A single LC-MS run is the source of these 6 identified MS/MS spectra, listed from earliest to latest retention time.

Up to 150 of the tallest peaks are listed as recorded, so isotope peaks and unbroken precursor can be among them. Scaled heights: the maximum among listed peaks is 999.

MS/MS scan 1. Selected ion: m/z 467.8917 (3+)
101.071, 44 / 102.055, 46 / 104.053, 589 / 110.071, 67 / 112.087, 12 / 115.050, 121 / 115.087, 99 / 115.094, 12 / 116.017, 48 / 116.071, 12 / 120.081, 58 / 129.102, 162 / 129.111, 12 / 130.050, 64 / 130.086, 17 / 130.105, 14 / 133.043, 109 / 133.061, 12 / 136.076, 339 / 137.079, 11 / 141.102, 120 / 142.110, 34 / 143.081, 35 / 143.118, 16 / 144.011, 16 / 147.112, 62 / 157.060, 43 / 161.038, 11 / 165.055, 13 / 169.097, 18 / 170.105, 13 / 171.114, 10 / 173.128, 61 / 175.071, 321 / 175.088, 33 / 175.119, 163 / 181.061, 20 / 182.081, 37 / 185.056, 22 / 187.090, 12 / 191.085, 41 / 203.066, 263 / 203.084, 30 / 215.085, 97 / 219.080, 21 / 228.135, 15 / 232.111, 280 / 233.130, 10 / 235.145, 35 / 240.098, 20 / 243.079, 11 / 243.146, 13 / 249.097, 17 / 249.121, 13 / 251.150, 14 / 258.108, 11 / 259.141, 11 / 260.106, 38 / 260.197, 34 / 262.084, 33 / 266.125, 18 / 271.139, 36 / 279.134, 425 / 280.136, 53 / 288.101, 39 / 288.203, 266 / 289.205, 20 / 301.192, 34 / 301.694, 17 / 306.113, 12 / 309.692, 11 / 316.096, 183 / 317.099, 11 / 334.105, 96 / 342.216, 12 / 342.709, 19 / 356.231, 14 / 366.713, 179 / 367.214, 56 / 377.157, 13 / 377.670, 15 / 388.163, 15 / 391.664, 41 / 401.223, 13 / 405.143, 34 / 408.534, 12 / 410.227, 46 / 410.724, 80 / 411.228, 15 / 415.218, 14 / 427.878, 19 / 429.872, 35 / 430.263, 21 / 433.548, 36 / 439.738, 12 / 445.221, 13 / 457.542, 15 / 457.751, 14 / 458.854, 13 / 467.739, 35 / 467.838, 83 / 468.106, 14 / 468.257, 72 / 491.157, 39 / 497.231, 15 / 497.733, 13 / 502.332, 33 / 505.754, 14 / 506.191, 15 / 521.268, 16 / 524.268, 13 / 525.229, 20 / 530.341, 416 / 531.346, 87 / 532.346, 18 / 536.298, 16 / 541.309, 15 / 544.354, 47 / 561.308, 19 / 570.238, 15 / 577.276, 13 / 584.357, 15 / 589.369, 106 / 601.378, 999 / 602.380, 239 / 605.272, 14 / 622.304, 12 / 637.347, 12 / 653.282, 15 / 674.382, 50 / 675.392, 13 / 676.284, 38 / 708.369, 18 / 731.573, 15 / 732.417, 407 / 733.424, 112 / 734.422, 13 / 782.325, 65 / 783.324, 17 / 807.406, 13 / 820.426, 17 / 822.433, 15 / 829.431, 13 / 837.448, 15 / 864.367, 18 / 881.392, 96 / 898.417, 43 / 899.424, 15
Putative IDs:
1. C(+57.02)VQHQEVK(+114.04)PY | 0.90
Matched intensity: 19%; Precursor neutral mass: 1400.653 Da; Stretches of unproven order: C1-V2
Assignments: immonium Q (101.071); immonium E (102.055); immonium H (110.071); a1 (133.043); immonium Y (136.076); immonium Y isotope (137.079); y1 (182.081); a2 (232.111); b2 (260.106); y2 (279.134); y2 isotope (280.136); b3 (388.163); b6^2+ (391.664); a4 (497.231); y3 (521.268); b4 (525.229); b5 (653.282); b6 (782.325); b6 isotope (783.324); b7-NH3 (864.367); b7 (881.392)

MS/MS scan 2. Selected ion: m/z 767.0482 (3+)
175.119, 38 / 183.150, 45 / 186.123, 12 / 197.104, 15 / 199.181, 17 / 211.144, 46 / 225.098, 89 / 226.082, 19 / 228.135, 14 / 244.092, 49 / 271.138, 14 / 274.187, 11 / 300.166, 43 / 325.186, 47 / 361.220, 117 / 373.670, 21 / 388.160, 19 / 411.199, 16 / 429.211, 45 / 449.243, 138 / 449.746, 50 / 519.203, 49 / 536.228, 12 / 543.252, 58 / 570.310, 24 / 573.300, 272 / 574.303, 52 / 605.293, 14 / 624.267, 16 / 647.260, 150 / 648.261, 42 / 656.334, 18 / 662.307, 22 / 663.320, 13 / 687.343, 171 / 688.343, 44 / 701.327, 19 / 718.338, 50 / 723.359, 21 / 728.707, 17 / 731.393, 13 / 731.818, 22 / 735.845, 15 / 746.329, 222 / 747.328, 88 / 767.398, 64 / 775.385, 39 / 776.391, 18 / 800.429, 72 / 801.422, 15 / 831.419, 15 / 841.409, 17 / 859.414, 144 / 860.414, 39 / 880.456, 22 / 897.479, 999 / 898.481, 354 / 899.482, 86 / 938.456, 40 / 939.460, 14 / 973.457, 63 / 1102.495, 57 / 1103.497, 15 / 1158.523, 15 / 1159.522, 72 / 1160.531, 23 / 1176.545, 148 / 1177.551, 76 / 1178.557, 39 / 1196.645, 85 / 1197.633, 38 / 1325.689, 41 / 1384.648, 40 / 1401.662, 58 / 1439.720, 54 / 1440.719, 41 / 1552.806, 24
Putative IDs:
1. HSYMQVINEGK(+114.04)PLNPDSVR selected as M+1 | 0.99
Matched intensity: 86%; Precursor neutral mass: 2298.123 Da (M+1 peak); Stretches of unproven order: H1-S2, P15-D16
Assignments: y1 (175.119); int. PL-CO (183.150); a2 (197.104); int. PL (211.144); b2 (225.098); int. NE-H2O (226.082); int. QV (228.135); int. NE (244.092); y2 (274.187); int. GK(+114.04) (300.166); int. PLN (325.186); y3 (361.220); b6^2+ (373.670); b3 (388.160); int. EGK(+114.04)-H2O (411.199); int. EGK(+114.04) (429.211); y8^2+ (449.243); y8^2+ isotope (449.746); b4 (519.203); int. NEGK(+114.04) (543.252); y9^2+ (570.310); y5 (573.300); y5 isotope (574.303); b5 (647.260); b5 isotope (648.261); y6 (687.343); y6 isotope (688.343); b11^2+ (701.327); a6 (718.338); b6 (746.329); b6 isotope (747.328); y7 (800.429); a7 (831.419); b7-H2O (841.409); b7 (859.414); b7 isotope (860.414); y8-NH3 (880.456); y8 (897.479); y8 isotope (898.481); y8 2nd isotope (899.482); b8 (973.457); b9 (1102.495); b9 isotope (1103.497); b10 (1159.522); b10 isotope (1160.531); y10 (1196.645); y11 (1325.689); b11-NH3 (1384.648); b11 (1401.662); y12 (1439.720); y12 isotope (1440.719); y13 (1552.806)

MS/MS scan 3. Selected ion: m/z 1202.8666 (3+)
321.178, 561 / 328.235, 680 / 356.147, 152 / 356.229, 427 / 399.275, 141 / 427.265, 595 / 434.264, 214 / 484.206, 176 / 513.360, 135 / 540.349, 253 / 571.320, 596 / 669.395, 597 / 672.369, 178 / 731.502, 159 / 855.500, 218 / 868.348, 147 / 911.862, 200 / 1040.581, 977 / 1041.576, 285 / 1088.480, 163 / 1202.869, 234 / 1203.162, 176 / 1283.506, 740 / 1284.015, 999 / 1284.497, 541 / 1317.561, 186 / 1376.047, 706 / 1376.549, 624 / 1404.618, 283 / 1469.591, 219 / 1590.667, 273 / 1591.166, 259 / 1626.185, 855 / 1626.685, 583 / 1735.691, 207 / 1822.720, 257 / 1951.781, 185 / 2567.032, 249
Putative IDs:
1. K(+114.04)IALESVGQPEEQMESGNC(+57.02)SGGDDDWTHLSSK selected as M+1 | 0.98
Matched intensity: 74%; Precursor neutral mass: 3605.578 Da (M+1 peak); Stretches of unproven order: K1-I2, S6-V7, G8-Q9, P10-M14, G17-C19, G21-D23, D24-W26, S30-K32
Assignments: y3 (321.178); a2 (328.235); int. PEE (356.147); b2 (356.229); a3 (399.275); b3 (427.265); y4 (434.264); int. QPEE (484.206); b4 (540.349); y5 (571.320); b5 (669.395); y6 (672.369); b7 (855.500); y16^2+ (868.348); y17^2+ (911.862); b9 (1040.581); b9 isotope (1041.576); y9 (1088.480); y23^2+ (1283.506); y23^2+ isotope (1284.015); y12 (1317.561); y25^2+ (1376.047); y25^2+ isotope (1376.549); y13 (1404.618); y16 (1735.691); y17 (1822.720); y18 (1951.781)

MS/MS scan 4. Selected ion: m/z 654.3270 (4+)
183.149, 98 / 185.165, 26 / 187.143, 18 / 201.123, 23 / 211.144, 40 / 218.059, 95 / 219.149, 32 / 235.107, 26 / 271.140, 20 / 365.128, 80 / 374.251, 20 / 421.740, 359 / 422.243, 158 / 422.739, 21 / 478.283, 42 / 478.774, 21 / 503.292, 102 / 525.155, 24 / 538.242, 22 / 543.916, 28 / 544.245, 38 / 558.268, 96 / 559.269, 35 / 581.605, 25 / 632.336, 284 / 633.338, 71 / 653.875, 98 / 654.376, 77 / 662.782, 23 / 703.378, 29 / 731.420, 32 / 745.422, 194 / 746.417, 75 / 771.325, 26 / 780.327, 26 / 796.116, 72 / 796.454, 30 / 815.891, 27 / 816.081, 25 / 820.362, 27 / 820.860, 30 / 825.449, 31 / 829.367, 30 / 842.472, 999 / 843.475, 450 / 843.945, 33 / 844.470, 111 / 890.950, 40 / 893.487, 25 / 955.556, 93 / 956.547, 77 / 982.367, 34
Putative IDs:
1. C(+57.02)GFC(+57.02)FHTAK(+114.04)TSFVLPLEEAKR selected as M+2 | 0.99
Matched intensity: 74%; Precursor neutral mass: 2613.279 Da (M+2 peak); Stretches of unproven order: C1-G2, F5-T10, S11-V13, A19-R21
Assignments: int. LP-CO (183.149); int. LP (211.144); b2 (218.059); int. SF (235.107); b3 (365.128); y3 (374.251); y7^2+ (421.740); y7^2+ isotope (422.243); y8^2+ (478.283); y4 (503.292); b4 (525.155); y5 (632.336); y5 isotope (633.338); b10^2+ (662.782); y6 (745.422); b12-NH3^2+ (771.325); b13-H2O^2+ (820.362); b13-NH3^2+ (820.860); y7-NH3 (825.449); b13^2+ (829.367); y7 (842.472); y7 isotope (843.475); y15-H2O^2+ (893.487); y8 (955.556)

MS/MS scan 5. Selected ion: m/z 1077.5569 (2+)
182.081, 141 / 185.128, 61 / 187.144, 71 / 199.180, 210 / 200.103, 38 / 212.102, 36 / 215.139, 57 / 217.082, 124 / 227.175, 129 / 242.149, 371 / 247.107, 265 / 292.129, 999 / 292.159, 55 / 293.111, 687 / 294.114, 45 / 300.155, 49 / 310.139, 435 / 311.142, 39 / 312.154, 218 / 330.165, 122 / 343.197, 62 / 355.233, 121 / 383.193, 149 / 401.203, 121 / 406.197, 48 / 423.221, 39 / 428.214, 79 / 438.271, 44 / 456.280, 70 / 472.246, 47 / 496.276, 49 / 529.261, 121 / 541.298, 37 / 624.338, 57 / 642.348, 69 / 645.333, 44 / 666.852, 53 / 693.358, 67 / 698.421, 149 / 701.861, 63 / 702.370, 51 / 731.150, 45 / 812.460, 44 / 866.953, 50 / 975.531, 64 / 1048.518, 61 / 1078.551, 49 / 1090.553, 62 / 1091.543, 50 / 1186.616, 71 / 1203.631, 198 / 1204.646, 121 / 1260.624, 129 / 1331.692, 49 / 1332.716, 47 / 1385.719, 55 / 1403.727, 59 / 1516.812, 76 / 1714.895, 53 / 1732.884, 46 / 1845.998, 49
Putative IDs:
1. LLQTK(+114.04)NYDIGAALDTIQY | 0.99
Matched intensity: 72%; Precursor neutral mass: 2153.099 Da; Stretches of unproven order: G10-A11, L13-T15
Assignments: y1 (182.081); int. AL (185.128); int. TI-CO (187.144); a2 (199.180); int. GAA (200.103); int. TI (215.139); int. DT (217.082); b2 (227.175); int. LQ (242.149); y2-H2O (292.129); y2-NH3 (293.111); y2-NH3 isotope (294.114); int. ALD (300.155); y2 (310.139); y2 isotope (311.142); int. LDT-H2O (312.154); int. LDT (330.165); int. LQT (343.197); b3 (355.233); int. ALDT (401.203); y3-NH3 (406.197); y3 (423.221); b4-H2O (438.271); b4 (456.280); int. QTK(+114.04) (472.246); b12-NH3^2+ (693.358); b5 (698.421); b12^2+ (701.861); b6 (812.460); b7 (975.531); b8 (1090.553); b9-NH3 (1186.616); b9 (1203.631); b11 (1331.692)

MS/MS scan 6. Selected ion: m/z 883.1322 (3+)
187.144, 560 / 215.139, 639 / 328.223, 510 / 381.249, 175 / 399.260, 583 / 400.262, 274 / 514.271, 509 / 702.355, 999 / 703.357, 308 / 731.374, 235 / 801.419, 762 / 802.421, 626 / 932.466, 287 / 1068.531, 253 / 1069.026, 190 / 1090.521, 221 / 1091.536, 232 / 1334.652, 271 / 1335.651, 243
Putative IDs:
1. TLLAIGGWKFGPAPFSAMVSTPQNR selected as M+1 | 0.90
Matched intensity: 88%; Precursor neutral mass: 2646.375 Da (M+1 peak); Stretches of unproven order: T1-L2, I5-A13, P14-F15, S16-A17, S20-T21, P22-R25
Assignments: a2 (187.144); b2 (215.139); b3 (328.223); b4-H2O (381.249); b4 (399.260); b4 isotope (400.262); y4 (514.271); y6 (702.355); y6 isotope (703.357); y7 (801.419); y7 isotope (802.421); y8 (932.466); y10 (1090.521); y12 (1334.652); y12 isotope (1335.651)

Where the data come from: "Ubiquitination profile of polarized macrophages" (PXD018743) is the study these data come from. The sample analysed here came from Mus musculus. The study profiles protein ubiquitination in mouse macrophages polarized by different stimuli. Macrophages treated with PBS (control), LPS (pro-inflammatory) or IL-4 (alternative stimulation) were subjected to ubiquitin-remnant (K-ε-GG) peptide enrichment and label-free LC-MS/MS, one run per condition. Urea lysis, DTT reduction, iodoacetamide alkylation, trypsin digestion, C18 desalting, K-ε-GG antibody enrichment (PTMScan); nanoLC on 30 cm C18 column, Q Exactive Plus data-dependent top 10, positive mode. Sample conditions: material: macrophages; treatment: lipopolysaccharide; extract: K-ε-GG ubiquitin remnant peptide enrichment. The sample was digested using trypsin. Fragmentation was carried out by HCD.